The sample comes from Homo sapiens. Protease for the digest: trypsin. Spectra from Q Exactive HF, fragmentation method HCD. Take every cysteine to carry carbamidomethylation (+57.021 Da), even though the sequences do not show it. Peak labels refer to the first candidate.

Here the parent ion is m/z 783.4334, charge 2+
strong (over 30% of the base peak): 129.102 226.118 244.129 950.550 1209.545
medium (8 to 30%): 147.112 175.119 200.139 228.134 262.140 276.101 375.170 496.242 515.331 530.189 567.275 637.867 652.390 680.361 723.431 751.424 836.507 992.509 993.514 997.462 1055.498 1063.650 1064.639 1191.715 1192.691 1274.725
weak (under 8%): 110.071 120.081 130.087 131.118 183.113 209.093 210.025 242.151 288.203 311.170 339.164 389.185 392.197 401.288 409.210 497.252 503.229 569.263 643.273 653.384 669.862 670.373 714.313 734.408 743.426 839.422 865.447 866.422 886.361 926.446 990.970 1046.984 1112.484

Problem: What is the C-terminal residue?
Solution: It is arginine (R).

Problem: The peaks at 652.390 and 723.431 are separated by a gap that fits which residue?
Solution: It works out to 71.041, which fits alanine (A) (residue mass 71.037).

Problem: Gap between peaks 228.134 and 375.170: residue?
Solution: The distance between the peaks is 147.036, which fits the residue mass of methionine (M) with oxidation, 147.035.

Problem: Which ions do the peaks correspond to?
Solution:
| m/z | ion |
|---|---|
| 110.071 | immonium H |
| 175.119 | y1 |
| 200.139 | a2 |
| 228.134 | b2 |
| 288.203 | y2 |
| 311.170 | b3-CH4SO |
| 375.170 | b3 |
| 389.185 | int. LM[Oxidation]Q |
| 401.288 | y3 |
| 503.229 | b4 |
| 515.331 | y4 |
| 637.867 | y11-CH4SO²⁺ |
| 652.390 | y5 |
| 669.862 | y11²⁺ |
| 723.431 | y6 |
| 836.507 | y7 |
| 950.550 | y8 |
| 1063.650 | y9 |

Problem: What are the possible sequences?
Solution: NLM[Oxidation]QLNLAHNILR [99%]

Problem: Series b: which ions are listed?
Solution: b2, b3 and b4.

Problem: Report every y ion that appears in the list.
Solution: y1, y2, y3, y4, y5, y6, y7, y8, y9 and y11.